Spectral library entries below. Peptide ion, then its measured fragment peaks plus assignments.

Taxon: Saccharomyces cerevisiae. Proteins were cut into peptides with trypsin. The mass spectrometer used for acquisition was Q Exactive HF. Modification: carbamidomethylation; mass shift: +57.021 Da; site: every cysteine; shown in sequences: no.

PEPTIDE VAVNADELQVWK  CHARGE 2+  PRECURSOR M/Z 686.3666
101.0714,14.0% [Imm-Q]
110.0716,6.6%
120.0809,12.5%
127.0867,3.5%
129.1024,20.8% [y1-H2O]
136.0757,12.3%
141.0657,6.9%
143.1180,70.7% [a2]
147.1127,27.7% [y1]
158.0923,9.3% [int(NA-CO)]
159.0918,14.1% [Imm-W]
169.0971,17.4%
171.1128,100.0% [b2]
175.1191,5.4%
183.1128,9.2%
186.0874,22.3% [int(NA)]
197.1283,11.4%
200.1395,8.0% [int(QV-CO)]
201.1233,9.7%
211.1435,3.4%
214.1187,21.2% [int(VN)]
225.1592,12.8%
228.1344,16.0% [int(QV)]
240.1341,13.8%
242.1499,26.6% [int(LQ)]
245.0766,21.0% [int(DE)]
249.1594,6.8%
258.1601,3.7%
268.1288,3.4%
270.1805,7.9% [b3]
274.1206,3.1%
277.1540,6.2%
283.1396,6.7%
285.1576,16.4% [int(AVN)]
288.1709,10.3%
298.1560,3.5%
301.1143,8.1% [int(NAD)]
313.1862,5.7%
316.1138,12.9% [int(ADE)]
333.1919,41.0% [y2]
339.2015,7.6%
353.1828,13.0% [int(ELQ-H2O)]
356.1923,7.4% [int(AVNA)]
358.1607,17.0% [int(DEL)]
371.1918,10.9% [int(ELQ)]
413.1300,6.3%
429.1971,6.5% [int(ADEL)]
430.1575,15.0% [int(NADE)]
432.2606,17.9% [y3]
486.2189,8.7% [int(DELQ)]
508.2047,3.2%
526.2145,6.8%
542.3078,3.5% [y4-H2O]
543.2394,8.8%
557.2567,6.6%
560.3185,10.6% [y4]
585.2869,6.3%
671.2991,6.2%
673.4033,10.7% [y5]
770.3669,6.7%
802.4423,12.9% [y6]
917.4736,13.4% [y7]
988.5077,11.2% [y8]
1102.5529,9.0% [y9]
Est. probability: 99%